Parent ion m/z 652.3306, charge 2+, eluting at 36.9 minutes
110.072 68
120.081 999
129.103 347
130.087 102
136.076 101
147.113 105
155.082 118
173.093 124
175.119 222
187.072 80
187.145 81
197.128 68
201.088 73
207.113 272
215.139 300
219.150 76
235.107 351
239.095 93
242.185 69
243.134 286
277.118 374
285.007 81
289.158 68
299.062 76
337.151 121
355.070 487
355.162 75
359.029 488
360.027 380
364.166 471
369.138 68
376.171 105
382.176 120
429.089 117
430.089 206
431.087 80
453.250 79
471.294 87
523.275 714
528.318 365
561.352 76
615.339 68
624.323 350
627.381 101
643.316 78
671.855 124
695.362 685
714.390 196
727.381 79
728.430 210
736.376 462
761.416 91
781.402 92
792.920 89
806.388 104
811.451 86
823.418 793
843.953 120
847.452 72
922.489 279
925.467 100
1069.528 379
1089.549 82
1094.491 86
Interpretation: FSFVQATPHNR 99%
Elemental formula: C59H86N18O16
Calculated monoisotopic mass: 1302.6469 Da
Precursor mass error: -0.2 ppm
Intensity explained: 43%
Protein match: Centriolar satellite-associated tubulin polyglutamylase complex regulator 1 (CSTPP1, Q9H6J7)
Order not fixed by the main ion series: F1-S2, P8-H9
Labelled peaks:
  110.07 immonium H
  120.08 immonium F
  155.08 AT-H2O internal
  173.09 AT internal
  175.12 y1
  207.11 a2
  235.11 b2
  289.16 y2
  364.17 b3-H2O
  382.18 b3
  523.28 y4
  624.32 y5
  695.36 y6
  806.39 y7-NH3
  823.42 y7
  922.49 y8

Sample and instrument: The sample material stems from Homo sapiens. Precursors were fragmented using HCD.